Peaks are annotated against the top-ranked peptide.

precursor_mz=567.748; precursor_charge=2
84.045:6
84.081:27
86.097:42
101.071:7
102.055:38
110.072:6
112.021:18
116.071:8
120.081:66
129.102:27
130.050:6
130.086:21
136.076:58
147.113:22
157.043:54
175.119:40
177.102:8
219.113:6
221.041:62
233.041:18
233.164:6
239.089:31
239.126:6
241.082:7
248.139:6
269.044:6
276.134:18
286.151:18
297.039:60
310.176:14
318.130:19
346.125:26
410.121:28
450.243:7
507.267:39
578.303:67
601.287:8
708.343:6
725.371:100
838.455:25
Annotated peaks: 175.119 y1 +R | 450.243 y3 +FQ | 507.267 y4 +G | 578.303 y5 +A | 725.371 y6 +F | 838.455 y7 +L | 297.039 b2 +M[+15.9949]C[+45.9877] | 410.121 b3 +L | 286.151 y2-NH3 | 708.343 y6-NH3 | 233.041 b2-CH4SO | 346.125 b3-CH4SO | 269.044 a2 | 219.113 internal FA | 248.139 internal FQ-CO | 276.134 internal FQ | 84.045 Q-NH3 immonium | 86.097 L/I immonium | 101.071 Q immonium | 120.081 F immonium
Likeliest peptide: M[+15.9949]C[+45.9877]LFAGFQR 0.99
Modifications: oxidation on M1 and methylthio (MMTS) blocking on C2
Calculated mass: 1133.4820 Da
Intensity explained: 57%
From protein: Heterogeneous nuclear ribonucleoprotein U (HNRNPU, Q00839)
Location: 593-601

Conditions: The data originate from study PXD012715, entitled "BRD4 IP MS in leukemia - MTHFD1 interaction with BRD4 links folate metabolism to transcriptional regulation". Sample species: Homo sapiens. Conditions of this sample: material: nuclear extract of leukemia cells; treatment: anti-BRD4 pull-down; extract: BRD4 immunopurification, on-bead digest. Proteins were digested with trypsin. Precursors were fragmented using HCD; instrument: Q Exactive.